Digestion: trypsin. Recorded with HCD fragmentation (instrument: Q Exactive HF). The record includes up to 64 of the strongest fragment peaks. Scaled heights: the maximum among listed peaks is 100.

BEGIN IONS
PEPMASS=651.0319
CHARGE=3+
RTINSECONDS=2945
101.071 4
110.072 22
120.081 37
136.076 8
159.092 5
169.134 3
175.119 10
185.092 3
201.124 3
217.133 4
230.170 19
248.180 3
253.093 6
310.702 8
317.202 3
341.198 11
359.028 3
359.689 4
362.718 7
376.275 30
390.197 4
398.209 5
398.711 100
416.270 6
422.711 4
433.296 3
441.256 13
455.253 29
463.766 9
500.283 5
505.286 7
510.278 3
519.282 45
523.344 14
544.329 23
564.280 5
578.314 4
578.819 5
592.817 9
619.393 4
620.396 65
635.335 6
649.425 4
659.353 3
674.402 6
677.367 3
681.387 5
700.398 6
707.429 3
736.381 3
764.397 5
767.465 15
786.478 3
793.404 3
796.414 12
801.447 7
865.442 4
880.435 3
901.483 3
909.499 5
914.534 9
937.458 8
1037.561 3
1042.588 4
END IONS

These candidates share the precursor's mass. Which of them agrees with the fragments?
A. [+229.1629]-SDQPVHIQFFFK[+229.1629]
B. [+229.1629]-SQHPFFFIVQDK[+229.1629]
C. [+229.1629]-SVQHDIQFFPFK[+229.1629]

[+229.1629]-SVQHDIQFFPFK[+229.1629], labeled C.

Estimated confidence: very high
Assigned peaks: y1+ +K[+229.1629] 376.275, y2+ +F 523.344, y3+ +P 620.396, y3++ 310.702, y4+ +F 767.465, y5+ +F 914.534, y6+ +Q 1042.588, b1+ +[+229.1629]-S 317.202, b2+ +V 416.270, b3+ +Q 544.329, b4+ +H 681.387, b4++ 341.198, b5+ +D 796.414, b5++ 398.711, b6+ +I 909.499, b6++ 455.253, b7+ +Q 1037.561, b7++ 519.282, b8++ +F 592.817, b5-NH3++ 390.197, b7-H2O++ 510.278, internal-HD 253.093, imm(Q) 101.071, imm(H) 110.072, imm(F) 120.081, whole tag 230.170